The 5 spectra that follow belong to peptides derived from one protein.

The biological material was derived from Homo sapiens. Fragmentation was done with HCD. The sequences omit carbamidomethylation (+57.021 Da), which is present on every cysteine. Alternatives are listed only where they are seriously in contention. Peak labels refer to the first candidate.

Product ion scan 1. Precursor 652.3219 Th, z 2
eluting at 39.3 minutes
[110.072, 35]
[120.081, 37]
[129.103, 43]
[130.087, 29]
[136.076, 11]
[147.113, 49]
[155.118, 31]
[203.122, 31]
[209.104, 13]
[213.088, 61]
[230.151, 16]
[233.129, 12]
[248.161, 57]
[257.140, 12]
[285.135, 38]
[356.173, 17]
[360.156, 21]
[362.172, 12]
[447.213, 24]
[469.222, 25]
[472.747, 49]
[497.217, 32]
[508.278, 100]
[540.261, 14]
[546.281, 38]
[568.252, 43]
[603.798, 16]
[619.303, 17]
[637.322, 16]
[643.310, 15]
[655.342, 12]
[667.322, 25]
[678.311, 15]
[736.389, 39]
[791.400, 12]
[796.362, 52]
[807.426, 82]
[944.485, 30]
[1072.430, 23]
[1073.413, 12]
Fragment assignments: 110.072 [imm H]; 120.081 [imm F]; 129.103 [y1-H2O+]; 130.087 [y1-NH3+]; 136.076 [imm Y]; 147.113 [y1+]; 209.104 [internal HA]; 213.088 [b2+]; 230.151 [y2-H2O+]; 248.161 [y2+]; 257.140 [internal FH-CO]; 285.135 [internal FH]; 356.173 [internal FHA]; 360.156 [b3+]; 362.172 [internal PYT]; 447.213 [b8++]; 469.222 [a4+]; 472.747 [y8++]; 497.217 [b4+]; 508.278 [y4+]; 540.261 [a5+]; 546.281 [y9++]; 568.252 [b5+]; 603.798 [y10++]; 637.322 [y5+]; 643.310 [precursor-H2O++]; 667.322 [b6+]; 736.389 [y6+]; 796.362 [b7+]; 807.426 [y7+]; 944.485 [y8+]
Likeliest peptide: PDFHAVEPYTK
Confidence: 0.99

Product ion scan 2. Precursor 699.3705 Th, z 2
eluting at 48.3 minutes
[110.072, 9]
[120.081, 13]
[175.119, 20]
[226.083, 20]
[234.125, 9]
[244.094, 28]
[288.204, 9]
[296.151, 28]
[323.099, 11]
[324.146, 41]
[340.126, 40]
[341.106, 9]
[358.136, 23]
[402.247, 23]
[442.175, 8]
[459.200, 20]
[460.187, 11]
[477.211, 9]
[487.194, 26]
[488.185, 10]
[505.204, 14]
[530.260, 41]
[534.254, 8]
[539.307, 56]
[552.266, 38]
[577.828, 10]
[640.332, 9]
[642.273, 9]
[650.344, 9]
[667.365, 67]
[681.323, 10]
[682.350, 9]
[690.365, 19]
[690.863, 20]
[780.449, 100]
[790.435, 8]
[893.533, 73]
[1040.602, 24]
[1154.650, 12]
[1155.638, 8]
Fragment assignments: 110.072 [imm H]; 120.081 [imm F]; 175.119 [y1+]; 226.083 [b2-H2O+]; 244.094 [b2+]; 288.204 [y2+]; 340.126 [b3-H2O+]; 358.136 [b3+]; 402.247 [y3+]; 477.211 [a4+]; 487.194 [b4-H2O+]; 505.204 [b4+]; 539.307 [y4+]; 577.828 [y9++]; 650.344 [y5-NH3+]; 667.365 [y5+]; 690.365 [precursor-H2O++]; 690.863 [precursor-NH3++]; 780.449 [y6+]; 893.533 [y7+]; 1040.602 [y8+]; 1154.650 [y9+]
Likeliest peptide: ENNFLLQHNIR
Confidence: 0.99

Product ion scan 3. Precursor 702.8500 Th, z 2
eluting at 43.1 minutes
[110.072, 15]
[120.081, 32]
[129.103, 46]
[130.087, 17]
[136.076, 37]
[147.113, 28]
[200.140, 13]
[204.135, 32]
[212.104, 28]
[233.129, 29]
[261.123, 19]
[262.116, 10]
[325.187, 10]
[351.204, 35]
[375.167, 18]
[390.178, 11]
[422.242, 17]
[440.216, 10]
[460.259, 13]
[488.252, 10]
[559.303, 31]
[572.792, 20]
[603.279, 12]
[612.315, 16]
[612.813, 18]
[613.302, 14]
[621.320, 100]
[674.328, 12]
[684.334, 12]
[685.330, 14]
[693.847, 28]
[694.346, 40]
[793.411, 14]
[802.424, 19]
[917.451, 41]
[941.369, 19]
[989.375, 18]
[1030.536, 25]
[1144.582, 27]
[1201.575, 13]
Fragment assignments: 110.072 [imm H]; 120.081 [imm F]; 129.103 [y1-H2O+]; 130.087 [y1-NH3+]; 136.076 [imm Y]; 147.113 [y1+]; 204.135 [y2+]; 212.104 [internal PN]; 233.129 [a2+]; 261.123 [b2+]; 325.187 [internal PNI]; 351.204 [y3+]; 375.167 [b3+]; 422.242 [y4+]; 440.216 [internal PNID]; 460.259 [a4+]; 488.252 [b4+]; 559.303 [y5+]; 572.792 [y10++]; 603.279 [b5+]; 612.315 [y11-H2O++]; 612.813 [y11-NH3++]; 621.320 [y11++]; 674.328 [y6+]; 693.847 [precursor-H2O++]; 694.346 [precursor-H2O++ 13C]; 802.424 [y7+]; 917.451 [y8+]; 1030.536 [y9+]; 1144.582 [y10+]; 1201.575 [b10+]
Likeliest peptide: YPNIDKDHAFGK
Confidence: 0.99

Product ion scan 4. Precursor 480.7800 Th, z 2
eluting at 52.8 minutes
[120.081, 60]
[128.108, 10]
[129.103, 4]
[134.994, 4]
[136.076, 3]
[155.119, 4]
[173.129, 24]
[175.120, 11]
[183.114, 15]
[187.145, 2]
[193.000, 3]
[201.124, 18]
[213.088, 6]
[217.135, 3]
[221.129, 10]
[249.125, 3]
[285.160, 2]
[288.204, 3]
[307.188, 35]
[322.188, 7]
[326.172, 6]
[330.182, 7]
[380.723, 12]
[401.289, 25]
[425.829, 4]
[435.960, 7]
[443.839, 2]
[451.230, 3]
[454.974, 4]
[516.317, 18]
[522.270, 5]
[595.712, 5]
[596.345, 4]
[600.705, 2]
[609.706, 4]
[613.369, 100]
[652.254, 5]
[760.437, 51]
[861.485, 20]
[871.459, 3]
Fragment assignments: 120.081 [imm F]; 173.129 [a2+]; 175.120 [y1+]; 183.114 [b2-H2O+]; 201.124 [b2+]; 213.088 [internal PD]; 221.129 [internal TF-CO]; 249.125 [internal TF]; 288.204 [y2+]; 307.188 [y5++]; 326.172 [internal PDI]; 330.182 [b3-H2O+]; 380.723 [y6++]; 401.289 [y3+]; 516.317 [y4+]; 596.345 [y5-NH3+]; 613.369 [y5+]; 760.437 [y6+]; 861.485 [y7+]
Likeliest peptide: VTFPDIIR
Confidence: 0.99

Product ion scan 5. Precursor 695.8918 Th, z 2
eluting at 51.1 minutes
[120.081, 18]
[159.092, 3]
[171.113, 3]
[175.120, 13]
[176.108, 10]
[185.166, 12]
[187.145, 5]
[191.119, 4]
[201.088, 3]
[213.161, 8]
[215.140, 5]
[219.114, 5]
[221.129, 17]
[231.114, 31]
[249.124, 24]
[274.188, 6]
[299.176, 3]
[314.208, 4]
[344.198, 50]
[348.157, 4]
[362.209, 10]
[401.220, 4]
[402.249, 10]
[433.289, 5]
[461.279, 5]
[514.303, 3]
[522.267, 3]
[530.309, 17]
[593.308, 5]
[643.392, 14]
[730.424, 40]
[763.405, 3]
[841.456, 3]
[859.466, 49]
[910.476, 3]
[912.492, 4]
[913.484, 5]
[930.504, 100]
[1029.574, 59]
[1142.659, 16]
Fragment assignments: 120.081 [imm F]; 171.113 [internal VA]; 175.120 [y1+]; 185.166 [internal IV-CO]; 187.145 [internal TI-CO]; 201.088 [internal AE]; 213.161 [internal IV]; 215.140 [internal TI]; 221.129 [a2+]; 231.114 [b2-H2O+]; 249.124 [b2+]; 274.188 [y2+]; 314.208 [internal TIV]; 344.198 [b3-H2O+]; 362.209 [b3+]; 402.249 [y3+]; 461.279 [b4+]; 514.303 [b5-H2O+]; 530.309 [y4+]; 643.392 [y5+]; 730.424 [y6+]; 841.456 [y7-H2O+]; 859.466 [y7+]; 912.492 [y8-H2O+]; 913.484 [y8-NH3+]; 930.504 [y8+]; 1029.574 [y9+]; 1142.659 [y10+]
Likeliest peptide: FTIVAESLQQVR
Confidence: 0.99

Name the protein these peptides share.
Signal transducer and activator of transcription 1-alpha/beta (STAT1, P42224).

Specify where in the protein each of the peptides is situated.
ENNFLLQHNIR (74-84), FTIVAESLQQVR (263-274), PDFHAVEPYTK (626-636), VTFPDIIR (642-649), YPNIDKDHAFGK (668-679).

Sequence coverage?
Coverage by residue: 54 of 750 (7%).